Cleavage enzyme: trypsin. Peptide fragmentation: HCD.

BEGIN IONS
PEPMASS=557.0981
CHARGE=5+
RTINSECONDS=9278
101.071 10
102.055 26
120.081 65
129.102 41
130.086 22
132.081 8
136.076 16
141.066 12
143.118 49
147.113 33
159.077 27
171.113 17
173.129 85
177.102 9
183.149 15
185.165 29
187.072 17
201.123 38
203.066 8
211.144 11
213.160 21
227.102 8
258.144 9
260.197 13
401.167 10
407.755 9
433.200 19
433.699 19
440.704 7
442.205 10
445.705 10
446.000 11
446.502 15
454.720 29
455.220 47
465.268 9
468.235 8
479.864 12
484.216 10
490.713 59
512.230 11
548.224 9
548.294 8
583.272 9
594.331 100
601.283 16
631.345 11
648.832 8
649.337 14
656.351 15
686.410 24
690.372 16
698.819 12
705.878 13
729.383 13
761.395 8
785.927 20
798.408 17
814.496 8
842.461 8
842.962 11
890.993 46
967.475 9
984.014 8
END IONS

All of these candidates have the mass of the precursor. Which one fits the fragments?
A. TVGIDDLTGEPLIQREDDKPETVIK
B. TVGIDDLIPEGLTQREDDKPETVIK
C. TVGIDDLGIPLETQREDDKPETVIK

Answer: A

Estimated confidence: 99%
Identified fragments: y1 at 147.113; y2 at 260.197; y6 at 686.410; y7 at 814.496; y7^2 at 407.755; y8^2 at 465.268; y12^2 at 729.383; y13^2 at 785.927; y14^2 at 842.461; y15^2 at 890.993; y15^3 at 594.331; y17^3 at 656.351; b2 at 201.123; b3 at 258.144; b6 at 601.283; y1-18 at 129.102; y1-17 at 130.086; b6-18 at 583.272; a2 at 173.129; int(GIDD) at 401.167; immonium Q at 101.071; immonium E at 102.055; y14^2 13C at 842.962